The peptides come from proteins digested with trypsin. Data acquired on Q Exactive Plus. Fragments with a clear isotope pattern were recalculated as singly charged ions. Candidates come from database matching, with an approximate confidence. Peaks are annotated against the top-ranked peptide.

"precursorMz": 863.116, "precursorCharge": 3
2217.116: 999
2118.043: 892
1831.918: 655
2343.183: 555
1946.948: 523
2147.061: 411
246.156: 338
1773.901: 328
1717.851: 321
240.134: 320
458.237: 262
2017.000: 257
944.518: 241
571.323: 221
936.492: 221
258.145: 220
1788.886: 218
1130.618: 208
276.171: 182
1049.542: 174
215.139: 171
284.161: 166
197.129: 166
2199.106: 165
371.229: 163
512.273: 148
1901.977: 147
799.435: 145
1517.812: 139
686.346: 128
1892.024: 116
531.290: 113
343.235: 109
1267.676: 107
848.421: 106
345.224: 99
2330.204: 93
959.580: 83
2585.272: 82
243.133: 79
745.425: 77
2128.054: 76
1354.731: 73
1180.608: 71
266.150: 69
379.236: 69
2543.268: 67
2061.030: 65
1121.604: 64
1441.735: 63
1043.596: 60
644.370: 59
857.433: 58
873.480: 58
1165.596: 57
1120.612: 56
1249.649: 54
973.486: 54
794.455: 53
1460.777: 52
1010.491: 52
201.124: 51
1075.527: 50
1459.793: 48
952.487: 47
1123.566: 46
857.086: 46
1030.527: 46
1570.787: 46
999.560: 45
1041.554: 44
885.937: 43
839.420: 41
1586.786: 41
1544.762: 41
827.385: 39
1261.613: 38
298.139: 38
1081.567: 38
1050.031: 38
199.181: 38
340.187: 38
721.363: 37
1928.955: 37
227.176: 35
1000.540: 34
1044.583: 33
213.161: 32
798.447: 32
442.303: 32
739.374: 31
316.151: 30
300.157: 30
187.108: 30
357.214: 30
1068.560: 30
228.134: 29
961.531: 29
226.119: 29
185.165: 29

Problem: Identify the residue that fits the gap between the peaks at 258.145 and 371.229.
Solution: A residue mass of 113.084, that of leucine or isoleucine (L/I), matches the observed gap of 113.084.

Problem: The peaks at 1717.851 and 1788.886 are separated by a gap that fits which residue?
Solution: Observed difference: 71.035. Matching residue: alanine (A). Residue mass: 71.037.

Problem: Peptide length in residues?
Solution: 25 residues.

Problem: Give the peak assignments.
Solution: 185.165 is internal-IV-CO | 187.108 is internal-SV | 197.129 is internal-TL-H2O | 199.181 is internal-LI-CO | 201.124 is internal-SL | 213.161 is internal-IV | 215.139 is internal-TL | 227.176 is internal-LI | 240.134 is b3-H2O | 258.145 is b3 | 266.150 is y5 2+ | 298.139 is internal-VTD-H2O | 300.157 is internal-DLA | 316.151 is internal-VTD | 343.235 is a4 | 345.224 is y3 | 371.229 is b4 | 531.290 is y5 | 644.370 is y6 | 745.425 is y7 | 857.433 is prec-NH3 3+ | 873.480 is y8 | 885.937 is y17-H2O 2+ | 944.518 is y9 | 999.560 is b10-H2O | 1043.596 is y10 | 1130.618 is y11 | 1165.596 is y22 2+ | 1267.676 is y12 | 1441.735 is y14 | 1544.762 is b15 | 1570.787 is y15 | 1717.851 is y16 | 1788.886 is y17 | 1901.977 is y18 | 2017.000 is y19 | 2118.043 is y20 | 2199.106 is y21-H2O | 2217.116 is y21 | 2330.204 is y22

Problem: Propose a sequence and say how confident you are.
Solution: GSLIVTDLAFESSHSVAQTLADAVR - confident, 99%

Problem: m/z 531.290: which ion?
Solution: m/z 531.290 corresponds to y5, i.e. the last 5 residues (ADAVR), charge 1+.

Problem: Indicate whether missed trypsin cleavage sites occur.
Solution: No site was missed.